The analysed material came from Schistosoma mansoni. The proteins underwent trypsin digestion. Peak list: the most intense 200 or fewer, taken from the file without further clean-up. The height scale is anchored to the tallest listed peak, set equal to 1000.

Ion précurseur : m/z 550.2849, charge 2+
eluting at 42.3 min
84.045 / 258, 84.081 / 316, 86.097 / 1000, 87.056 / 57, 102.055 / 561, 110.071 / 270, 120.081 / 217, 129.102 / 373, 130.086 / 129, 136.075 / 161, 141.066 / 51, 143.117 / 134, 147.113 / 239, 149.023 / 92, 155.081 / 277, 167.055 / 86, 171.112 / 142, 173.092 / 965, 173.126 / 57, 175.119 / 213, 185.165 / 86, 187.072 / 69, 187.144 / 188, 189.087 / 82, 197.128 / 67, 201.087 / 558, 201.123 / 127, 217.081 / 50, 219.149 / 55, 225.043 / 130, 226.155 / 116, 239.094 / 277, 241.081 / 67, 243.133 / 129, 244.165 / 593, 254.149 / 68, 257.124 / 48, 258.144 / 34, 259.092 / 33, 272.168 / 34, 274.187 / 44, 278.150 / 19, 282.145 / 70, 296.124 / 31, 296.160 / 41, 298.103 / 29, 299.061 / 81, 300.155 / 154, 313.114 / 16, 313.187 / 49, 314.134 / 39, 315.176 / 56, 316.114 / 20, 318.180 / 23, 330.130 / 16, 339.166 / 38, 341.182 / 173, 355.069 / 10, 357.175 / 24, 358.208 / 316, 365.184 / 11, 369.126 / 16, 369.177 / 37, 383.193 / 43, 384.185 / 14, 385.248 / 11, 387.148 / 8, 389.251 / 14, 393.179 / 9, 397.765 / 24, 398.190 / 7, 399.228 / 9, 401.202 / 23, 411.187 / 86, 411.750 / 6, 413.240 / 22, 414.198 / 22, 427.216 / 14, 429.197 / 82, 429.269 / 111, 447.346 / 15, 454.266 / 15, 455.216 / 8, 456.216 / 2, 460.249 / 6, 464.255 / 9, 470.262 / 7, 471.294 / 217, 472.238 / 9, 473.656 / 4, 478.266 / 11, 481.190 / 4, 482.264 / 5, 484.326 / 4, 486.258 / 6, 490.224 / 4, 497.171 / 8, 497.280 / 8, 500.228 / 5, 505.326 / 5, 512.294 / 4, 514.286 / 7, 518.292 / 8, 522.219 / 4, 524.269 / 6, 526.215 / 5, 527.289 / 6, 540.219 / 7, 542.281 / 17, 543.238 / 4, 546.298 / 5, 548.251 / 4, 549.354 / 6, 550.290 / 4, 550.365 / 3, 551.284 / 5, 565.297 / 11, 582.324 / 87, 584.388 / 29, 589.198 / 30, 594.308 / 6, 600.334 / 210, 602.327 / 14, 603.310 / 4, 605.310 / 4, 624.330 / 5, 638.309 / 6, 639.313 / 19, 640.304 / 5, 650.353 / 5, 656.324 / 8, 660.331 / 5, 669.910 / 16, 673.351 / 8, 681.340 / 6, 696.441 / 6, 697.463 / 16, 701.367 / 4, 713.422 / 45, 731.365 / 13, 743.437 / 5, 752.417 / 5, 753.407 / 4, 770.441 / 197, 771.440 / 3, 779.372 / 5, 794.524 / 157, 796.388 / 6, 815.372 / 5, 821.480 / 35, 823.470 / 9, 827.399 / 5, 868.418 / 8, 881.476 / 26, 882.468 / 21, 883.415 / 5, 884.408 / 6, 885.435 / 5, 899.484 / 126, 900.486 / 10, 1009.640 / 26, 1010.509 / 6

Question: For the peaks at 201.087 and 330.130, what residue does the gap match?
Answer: A residue mass of 129.043, that of glutamate (E), matches the observed gap of 129.043.

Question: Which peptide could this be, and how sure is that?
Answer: AEEGLEINPK
Assignment confidence: confident, 99%

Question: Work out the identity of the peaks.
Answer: 147.11 -> y1, 244.17 -> y2, 358.21 -> y3, 471.29 -> y4, 600.33 -> y5, 713.42 -> y6, 770.44 -> y7, 899.48 -> y8, 201.09 -> b2, 330.13 -> b3, 387.15 -> b4, 500.23 -> b5, 129.10 -> y1-H2O, 130.09 -> y1-NH3, 226.16 -> y2-H2O, 341.18 -> y3-NH3, 454.27 -> y4-NH3, 582.32 -> y5-H2O, 753.41 -> y7-NH3, 881.48 -> y8-H2O, 882.47 -> y8-NH3, 1010.51 -> y9-H2O, 173.09 -> a2, 472.24 -> a5, 143.12 -> internal GL-CO, 171.11 -> internal GL, 187.07 -> internal EG, 241.08 -> internal EE-H2O, 243.13 -> internal LE, 259.09 -> internal EE, 282.15 -> internal EGL-H2O, 298.10 -> internal EEG-H2O, 300.16 -> internal EGL, 316.11 -> internal EEG, 339.17 -> internal EIN-H2O, 357.18 -> internal EIN, 413.24 -> internal GLEI, 429.20 -> internal EEGL, 470.26 -> internal LEIN, 84.05 -> immonium E-H2O, 84.08 -> immonium K-NH3, 86.10 -> immonium L/I, 87.06 -> immonium N, 102.06 -> immonium E, 771.44 -> y7+i, 900.49 -> y8+i

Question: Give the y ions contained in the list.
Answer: y1, y2, y3, y4, y5, y6, y7 and y8.

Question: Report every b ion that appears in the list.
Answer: b2, b3, b4 and b5.

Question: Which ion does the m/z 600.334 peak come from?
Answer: mz=600.334; ion=y5; description=the last 5 residues (EINPK), charge 1+